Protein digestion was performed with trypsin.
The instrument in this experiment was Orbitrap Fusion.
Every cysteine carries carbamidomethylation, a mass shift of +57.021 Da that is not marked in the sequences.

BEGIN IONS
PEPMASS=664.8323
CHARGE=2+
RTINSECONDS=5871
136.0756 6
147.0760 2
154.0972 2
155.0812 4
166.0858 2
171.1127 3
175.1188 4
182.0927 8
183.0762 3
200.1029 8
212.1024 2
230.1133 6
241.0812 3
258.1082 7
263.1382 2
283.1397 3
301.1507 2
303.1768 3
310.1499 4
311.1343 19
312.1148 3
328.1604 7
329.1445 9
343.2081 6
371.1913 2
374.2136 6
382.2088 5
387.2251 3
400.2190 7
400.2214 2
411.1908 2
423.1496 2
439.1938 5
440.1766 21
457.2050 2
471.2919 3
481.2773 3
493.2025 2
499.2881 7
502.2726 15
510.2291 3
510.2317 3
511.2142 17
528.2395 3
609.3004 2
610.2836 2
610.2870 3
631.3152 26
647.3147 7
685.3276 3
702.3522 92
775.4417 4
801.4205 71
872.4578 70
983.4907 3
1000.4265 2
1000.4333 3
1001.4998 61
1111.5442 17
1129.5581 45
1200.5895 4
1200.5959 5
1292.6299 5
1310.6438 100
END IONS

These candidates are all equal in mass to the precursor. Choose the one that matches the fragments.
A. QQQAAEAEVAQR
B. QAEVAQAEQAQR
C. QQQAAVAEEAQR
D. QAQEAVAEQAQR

Choice D, QAQEAVAEQAQR. The b and y ion matches total 4 for A, 10 for B, 4 for C and 15 for D.

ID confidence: 0.99
What each peak is: 702.35 [y6], 801.42 [y7], 872.46 [y8], 1001.50 [y9], 1129.56 [y10], 631.32 [y5], 440.18 [b4-NH3], 311.13 [b3-NH3], 511.21 [b5-NH3], 1111.54 [y10-H2O], 502.27 [y4], 329.14 [int. AQE], 182.09 [b2-H2O], 200.10 [b2], 258.11 [int. QE], 328.16 [b3], 374.21 [y3], 230.11 [int. QE-CO], 439.19 [b4-H2O], 1200.60 [y11], 310.15 [b3-H2O], 175.12 [y1], 183.08 [b2-NH3], 685.33 [y6-NH3], 303.18 [y2], 528.24 [b5], 983.49 [y9-H2O], 171.11 [int. AV], 510.23 [b5-H2O], 610.28 [b6-NH3], 457.21 [b4], 609.30 [b6-H2O], 371.19 [int. EAVA]